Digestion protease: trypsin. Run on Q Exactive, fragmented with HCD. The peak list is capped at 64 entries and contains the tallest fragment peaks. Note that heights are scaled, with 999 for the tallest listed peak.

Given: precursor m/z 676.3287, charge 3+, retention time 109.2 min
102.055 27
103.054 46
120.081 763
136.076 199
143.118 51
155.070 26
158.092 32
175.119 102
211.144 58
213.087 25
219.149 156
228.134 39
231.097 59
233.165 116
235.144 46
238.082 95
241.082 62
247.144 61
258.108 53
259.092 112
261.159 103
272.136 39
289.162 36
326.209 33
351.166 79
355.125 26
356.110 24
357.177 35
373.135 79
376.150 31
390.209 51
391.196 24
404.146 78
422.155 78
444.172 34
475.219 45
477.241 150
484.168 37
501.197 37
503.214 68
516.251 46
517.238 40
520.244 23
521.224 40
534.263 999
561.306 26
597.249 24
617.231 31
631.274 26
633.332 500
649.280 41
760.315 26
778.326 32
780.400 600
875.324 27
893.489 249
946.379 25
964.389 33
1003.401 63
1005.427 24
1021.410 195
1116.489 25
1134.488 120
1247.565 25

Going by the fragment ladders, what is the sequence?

The precursor ion (m/z 676.3287, charge 3+) has a neutral mass of 2025.964 Da.

The y series is read from the C-terminus and starts from water plus a proton (19.018):
y1 175.119: +156.101 = R
y2 289.162: +114.043 = N
y3 390.209: +101.047 = T
y4 477.241: +87.032 = S
y5 534.263: +57.022 = G
y6 633.332: +99.069 = V
y7 780.400: +147.068 = F
y8 893.489: +113.089 = L/I
Beyond the last y ion, up to the whole peptide (MH+): 1133.48 = an open gap

Start at 1.007 (a proton) and follow the b series from the N-terminus:
b2 259.092: +258.085 = a mass that would fit E + E
b3 422.155: +163.063 = Y
b4 521.224: +99.069 = V
b5 649.280: +128.056 = Q
b6 778.326: +129.046 = E
b(n) 964.389: +186.063 = a gap (could be W, or A + D, or E + G, in either order)
b(n) 1021.410: +57.021 = G
b(n) 1134.488: +113.078 = L/I

So far the sequence reads <gap 258.085>YVQE<gap 186.063>GLLFVGSTNR, with masses in place of the unread parts. Any L could be I.

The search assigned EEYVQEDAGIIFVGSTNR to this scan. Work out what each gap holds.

258.085 = EE (calculated 258.085)
186.063 = DA (calculated 186.064)
The peptide's calculated mass is 2025.964 Da.

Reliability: 99%
Peak labels: 102.055: a(1), 120.081: immonium F, 136.076: immonium Y, 158.092: y(1)-NH3, 175.119: y(1), 219.149: FV-CO internal, 228.134: VQ internal, 231.097: a(2), 233.165: IF-CO internal, 241.082: b(2)-H2O, 247.144: FV internal, 258.108: QE internal, 259.092: b(2), 261.159: IF internal, 272.136: y(2)-NH3, 289.162: y(2), 355.125: QED-H2O internal, 357.177: VQE internal, 373.135: QED internal, 390.209: y(3), 391.196: YVQ internal, 404.146: b(3)-H2O, 422.155: b(3), 444.172: QEDA internal, 477.241: y(4), 503.214: b(4)-H2O, 516.251: y(5)-H2O, 517.238: y(5)-NH3, 520.244: EYVQ internal, 521.224: b(4), 534.263: y(5), 631.274: b(5)-H2O, 633.332: y(6), 649.280: b(5), 760.315: b(6)-H2O, 778.326: b(6), 780.400: y(7), 893.489: y(8), 946.379: b(8)-H2O, 964.389: b(8), 1003.401: b(9)-H2O, 1021.410: b(9), 1116.489: b(10)-H2O, 1134.488: b(10)